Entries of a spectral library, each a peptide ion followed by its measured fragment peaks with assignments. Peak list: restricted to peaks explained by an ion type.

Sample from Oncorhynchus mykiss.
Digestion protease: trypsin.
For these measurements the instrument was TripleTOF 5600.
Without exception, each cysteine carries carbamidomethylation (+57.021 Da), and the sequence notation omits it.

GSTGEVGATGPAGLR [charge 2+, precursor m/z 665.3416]
226.119 [6] "int GPA"
228.102 [12] "b3-18"
288.118 [12] "int TGE"
345.226 [8] "y3"
414.156 [17] "b5-18"
432.178 [10] "b5"
513.313 [10] "y5"
531.246 [11] "b6"
570.332 [30] "y6"
671.395 [31] "y7"
742.428 [12] "y8"
799.442 [100] "y9"
898.510 [31] "y10"
1084.576 [12] "y12"
Probability correct: 0.99